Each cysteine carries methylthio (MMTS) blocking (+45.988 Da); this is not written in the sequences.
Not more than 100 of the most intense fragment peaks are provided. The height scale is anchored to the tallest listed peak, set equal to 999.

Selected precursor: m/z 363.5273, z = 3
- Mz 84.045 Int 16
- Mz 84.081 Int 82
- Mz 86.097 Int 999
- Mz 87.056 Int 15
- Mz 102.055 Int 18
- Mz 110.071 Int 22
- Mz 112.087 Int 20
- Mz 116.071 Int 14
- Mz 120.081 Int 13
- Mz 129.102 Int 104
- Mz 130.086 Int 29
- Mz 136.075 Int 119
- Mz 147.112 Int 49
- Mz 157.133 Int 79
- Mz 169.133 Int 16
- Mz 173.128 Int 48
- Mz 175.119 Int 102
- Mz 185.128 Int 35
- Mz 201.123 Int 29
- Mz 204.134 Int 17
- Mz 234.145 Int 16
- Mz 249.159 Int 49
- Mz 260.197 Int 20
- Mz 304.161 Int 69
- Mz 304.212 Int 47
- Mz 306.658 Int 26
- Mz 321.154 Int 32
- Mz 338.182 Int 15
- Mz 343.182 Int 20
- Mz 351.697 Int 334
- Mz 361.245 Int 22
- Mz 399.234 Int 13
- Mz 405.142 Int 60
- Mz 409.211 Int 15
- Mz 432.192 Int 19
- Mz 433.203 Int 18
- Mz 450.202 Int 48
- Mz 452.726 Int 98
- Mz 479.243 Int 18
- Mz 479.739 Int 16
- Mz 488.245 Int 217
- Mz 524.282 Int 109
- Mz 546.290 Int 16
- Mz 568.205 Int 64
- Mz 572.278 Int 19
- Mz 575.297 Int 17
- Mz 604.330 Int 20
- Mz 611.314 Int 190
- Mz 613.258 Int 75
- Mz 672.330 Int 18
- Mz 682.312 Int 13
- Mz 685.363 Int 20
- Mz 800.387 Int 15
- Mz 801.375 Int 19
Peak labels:
  84.045 Imm-E-H2O
  86.097 Imm-L/I
  102.055 Imm-E
  112.087 Imm-R-NH3
  157.133 a2
  175.119 y1
  185.128 b2
  304.161 y2
  343.182 y5-NH3(2+)
  351.697 y5(2+)
  399.234 int. LRE
  409.211 y6(2+)
  433.203 y3
  452.726 y7(2+)
  479.243 y8-H2O(2+)
  488.245 y8(2+)
  572.278 y4-NH3
  685.363 y5-NH3
  800.387 y6-NH3
Best candidate: LASDLREER 99%
Modified residues: none; Molecular formula: C44H77N15O17; Calculated mass: 1087.5622 Da; Precursor error: -1.9 ppm; Explained intensity: 59%; Source protein: rDNA transcriptional regulator POL5 (POL5, P39985); Location: 13-21; Organism: Saccharomyces cerevisiae; Precursor neutral mass: 1087.560 Da; Order not fixed by the main ion series: L5-R6

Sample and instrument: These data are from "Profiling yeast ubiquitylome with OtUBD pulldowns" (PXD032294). Organism: Saccharomyces cerevisiae. Conditions of this sample: material: whole cell lysate, affinity pulldown eluate; medium: YPD; time: mid-exponential phase. Proteins were subjected to digestion with trypsin. Source instrument: Q Exactive.